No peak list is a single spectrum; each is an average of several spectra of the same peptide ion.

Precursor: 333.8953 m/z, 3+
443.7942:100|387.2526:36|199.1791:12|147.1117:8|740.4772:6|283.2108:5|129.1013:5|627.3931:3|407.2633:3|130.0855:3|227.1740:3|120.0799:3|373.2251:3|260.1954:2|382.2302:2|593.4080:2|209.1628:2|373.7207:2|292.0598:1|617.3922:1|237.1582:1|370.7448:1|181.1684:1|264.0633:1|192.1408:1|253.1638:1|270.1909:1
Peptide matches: {"IIRPIFLK": 0.99}
Backbone bonds with an ion: 6 of 7
Peak labels: imm. F (120.08), y1-H2O (129.10), y1-NH3 (130.09), y1 (147.11), b3 2+ (192.14), a2 (199.18), b2-H2O (209.16), b2 (227.17), y2 (260.20), int. IR (270.19), b6 2+ (370.74), y6 2+ (387.25), y3 (407.26), y7 2+ (443.79), b5 (593.41), y5 (617.39), b6 (740.48)

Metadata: Sampled organism(s): Mus musculus. Fragmentation used: HCD.